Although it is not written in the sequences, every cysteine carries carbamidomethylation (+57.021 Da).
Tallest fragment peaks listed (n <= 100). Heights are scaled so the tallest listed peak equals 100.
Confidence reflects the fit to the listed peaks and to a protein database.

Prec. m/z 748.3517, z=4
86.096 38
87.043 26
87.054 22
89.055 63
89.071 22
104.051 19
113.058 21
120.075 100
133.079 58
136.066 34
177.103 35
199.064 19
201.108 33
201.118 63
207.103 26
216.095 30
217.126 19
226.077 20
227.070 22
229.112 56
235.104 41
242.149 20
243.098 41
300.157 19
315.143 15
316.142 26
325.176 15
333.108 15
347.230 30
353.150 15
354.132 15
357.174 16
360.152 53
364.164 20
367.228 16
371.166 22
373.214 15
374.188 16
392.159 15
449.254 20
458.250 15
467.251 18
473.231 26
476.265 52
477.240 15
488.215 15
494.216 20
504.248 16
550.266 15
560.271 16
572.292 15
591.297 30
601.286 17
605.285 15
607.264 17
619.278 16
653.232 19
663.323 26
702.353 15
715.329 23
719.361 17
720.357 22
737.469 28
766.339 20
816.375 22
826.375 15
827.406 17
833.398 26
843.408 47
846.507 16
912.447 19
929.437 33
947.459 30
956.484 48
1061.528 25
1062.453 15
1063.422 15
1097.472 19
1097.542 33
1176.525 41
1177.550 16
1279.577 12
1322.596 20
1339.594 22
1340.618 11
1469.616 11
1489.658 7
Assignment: DLMLQNQIFSFVSQYDNNNQDESLK
Match confidence: 90%
Runners-up: none close
Formula: C129H196N34O46S
Precursor error: +0.4 ppm
Explained intensity: 25%
Bond coverage: 11 of 24
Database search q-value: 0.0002
Order not shown by the fragments: D1-M3, L4-Q7, F9-Q14, D16-N17, S23-K25
Fragment annotation: 360.152 (b3), 476.265 (y4), 956.484 (b8), 843.408 (b7), 1176.525 (y10), 86.096 (immonium L/I), 929.437 (y8-H2O), 347.230 (y3), 591.297 (y5), 947.459 (y8), 833.398 (y7), 371.166 (internal QNQ), 816.375 (y7-NH3), 1339.594 (y11), 104.051 (immonium M), 719.361 (y6), 826.375 (b7-NH3)

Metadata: Digestion was done with trypsin.